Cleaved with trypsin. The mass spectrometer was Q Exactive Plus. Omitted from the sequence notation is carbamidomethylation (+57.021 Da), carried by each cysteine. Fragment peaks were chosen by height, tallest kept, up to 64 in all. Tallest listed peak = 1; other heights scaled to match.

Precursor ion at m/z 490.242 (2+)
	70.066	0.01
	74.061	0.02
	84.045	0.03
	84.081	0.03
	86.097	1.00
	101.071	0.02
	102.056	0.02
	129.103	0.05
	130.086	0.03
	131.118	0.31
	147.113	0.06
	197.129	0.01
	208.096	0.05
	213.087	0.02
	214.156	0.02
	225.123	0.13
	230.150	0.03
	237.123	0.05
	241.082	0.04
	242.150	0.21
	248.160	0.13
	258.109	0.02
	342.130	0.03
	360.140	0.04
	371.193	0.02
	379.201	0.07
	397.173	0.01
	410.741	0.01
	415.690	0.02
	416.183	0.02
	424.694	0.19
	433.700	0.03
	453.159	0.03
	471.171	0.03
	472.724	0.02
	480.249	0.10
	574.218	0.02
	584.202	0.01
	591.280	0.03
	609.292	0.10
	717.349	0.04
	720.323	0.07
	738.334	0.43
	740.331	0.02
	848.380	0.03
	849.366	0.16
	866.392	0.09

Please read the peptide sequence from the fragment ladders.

Converting the precursor at m/z 490.242 (2+) to neutral mass gives 978.469 Da.

With water plus a proton (19.018) as the starting point, the y ladder from the C-terminus reads:
y1 147.113: +128.095 = K
y2 248.160: +101.047 = T
y3 379.201: +131.041 = M
y4 480.249: +101.048 = T
y5 609.292: +129.043 = E
y6 738.334: +129.042 = E
y7 866.392: +128.058 = Q
Remaining mass between the last y ion and MH+: 113.08 = L/I

From a start of one proton (1.007), the b ions read from the N-terminal end:
b2 242.150: +241.143 = a gap that fits L/I + Q (order open)
b3 371.193: +129.043 = E

Matched to LQEETMTK, 978.469 Da calc. The steps do not tell L from I, so the letters chosen there are not shown by the ladders.

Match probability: 99%
Explained peaks: 147.113 [y1], 248.160 [y2], 379.201 [y3], 480.249 [y4], 609.292 [y5], 738.334 [y6], 866.392 [y7], 433.700 [y7++], 242.150 [b2], 371.193 [b3], 129.103 [y1-H2O], 130.086 [y1-NH3], 230.150 [y2-H2O], 591.280 [y5-H2O], 720.323 [y6-H2O], 848.380 [y7-H2O], 849.366 [y7-NH3], 424.694 [y7-H2O++], 225.123 [b2-NH3], 214.156 [a2], 258.109 [internal QE], 342.130 [internal EET-H2O], 360.140 [internal EET], 74.061 [T immonium], 84.045 [E-H2O immonium], 84.081 [K-NH3 immonium], 86.097 [L/I immonium], 101.071 [Q immonium], 102.056 [E immonium]